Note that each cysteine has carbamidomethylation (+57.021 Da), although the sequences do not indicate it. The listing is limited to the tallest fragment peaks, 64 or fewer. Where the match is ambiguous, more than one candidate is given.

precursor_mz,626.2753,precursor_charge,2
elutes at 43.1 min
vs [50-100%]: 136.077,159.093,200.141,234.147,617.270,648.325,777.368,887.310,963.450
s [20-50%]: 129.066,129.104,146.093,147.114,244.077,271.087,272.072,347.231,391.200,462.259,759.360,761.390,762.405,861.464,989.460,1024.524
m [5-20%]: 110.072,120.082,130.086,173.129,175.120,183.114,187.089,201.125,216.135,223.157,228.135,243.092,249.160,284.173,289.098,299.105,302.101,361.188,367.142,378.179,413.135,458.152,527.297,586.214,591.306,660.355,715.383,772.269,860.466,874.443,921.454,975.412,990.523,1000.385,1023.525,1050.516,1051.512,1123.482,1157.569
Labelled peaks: 147.114: y1 +K, 234.147: y2 +S, 347.231: y3 +L, 462.259: y4 +D, 591.306: y5 +E, 648.325: y6 +G, 777.368: y7 +E, 963.450: y8 +W, 1123.482: y9 +C, 289.098: b2 +QC, 129.104: y1-H2O, 130.086: y1-NH3, 216.135: y2-H2O, 759.360: y7-H2O, 271.087: b2-H2O, 272.072: b2-NH3, 458.152: b3-NH3, 586.214: b4-H2O, 887.310: b7-H2O, 1000.385: b8-H2O, 617.270: p-H2O++, 173.129: internal LS-CO, 183.114: internal LS-H2O, 201.125: internal LS, 302.101: internal GED, 159.093: W immonium
Proposed peptides:
* QCWEGEDLSK, probability 0.99
Modifications: only the fixed ones
Elemental formula: C52H78N14O20S
Bonds covered: 9 of 9
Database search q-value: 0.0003
Protein's organism: Homo sapiens
Precursor neutral mass: 1250.536 Da
Stretches of unproven order: none

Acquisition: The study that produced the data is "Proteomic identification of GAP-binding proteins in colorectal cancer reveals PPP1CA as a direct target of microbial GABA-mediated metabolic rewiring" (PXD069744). Sample organism: Homo sapiens. Recorded for this sample: strain: RKO; material: cell lysate; health: colorectal cancer; treatment: vehicle (DMSO). The digest was prepared with trypsin. Fragmentation was carried out by HCD, with Orbitrap Fusion Lumos as the instrument.